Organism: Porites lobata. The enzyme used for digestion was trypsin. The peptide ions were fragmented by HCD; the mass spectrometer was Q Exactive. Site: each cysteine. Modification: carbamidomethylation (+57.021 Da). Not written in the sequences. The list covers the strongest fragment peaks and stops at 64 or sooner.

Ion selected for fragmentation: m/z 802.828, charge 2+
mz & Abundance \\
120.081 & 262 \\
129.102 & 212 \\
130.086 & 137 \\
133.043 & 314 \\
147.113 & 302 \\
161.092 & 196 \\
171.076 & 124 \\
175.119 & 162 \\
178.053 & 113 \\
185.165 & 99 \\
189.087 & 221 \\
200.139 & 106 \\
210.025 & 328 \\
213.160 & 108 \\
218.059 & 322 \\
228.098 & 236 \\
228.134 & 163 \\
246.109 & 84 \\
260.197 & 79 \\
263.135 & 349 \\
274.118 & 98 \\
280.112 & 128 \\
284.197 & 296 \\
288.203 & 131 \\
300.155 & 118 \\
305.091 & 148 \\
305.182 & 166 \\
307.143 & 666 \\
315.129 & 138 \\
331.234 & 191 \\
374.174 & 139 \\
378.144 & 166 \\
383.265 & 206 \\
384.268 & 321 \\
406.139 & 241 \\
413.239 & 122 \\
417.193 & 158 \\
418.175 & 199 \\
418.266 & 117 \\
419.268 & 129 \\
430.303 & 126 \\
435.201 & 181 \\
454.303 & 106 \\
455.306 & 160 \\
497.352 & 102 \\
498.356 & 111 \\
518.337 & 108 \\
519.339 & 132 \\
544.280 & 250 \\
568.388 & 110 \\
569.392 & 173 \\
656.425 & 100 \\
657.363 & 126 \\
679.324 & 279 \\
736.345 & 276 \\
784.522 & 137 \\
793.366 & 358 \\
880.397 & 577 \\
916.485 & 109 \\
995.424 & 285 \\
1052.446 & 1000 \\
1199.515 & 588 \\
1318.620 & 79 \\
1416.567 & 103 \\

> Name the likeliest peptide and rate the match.
TSGCFGDSGGPFQCK [99%]

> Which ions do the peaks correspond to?
147.113 = y1+; 307.143 = y2+; 435.201 = y3+; 679.324 = y5+; 736.345 = y6+; 793.366 = y7+; 880.397 = y8+; 995.424 = y9+; 1052.446 = y10+; 1199.515 = y11+; 1416.567 = y13+; 189.087 = b2+; 246.109 = b3+; 406.139 = b4+; 129.102 = y1-H2O+; 130.086 = y1-NH3+; 417.193 = y3-H2O+; 418.175 = y3-NH3+; 171.076 = b2-H2O+; 228.098 = b3-H2O+; 161.092 = a2+; 378.144 = a4+; 218.059 = internal GC; 305.091 = internal SGC; 120.081 = Imm-F; 133.043 = Imm-C(cam)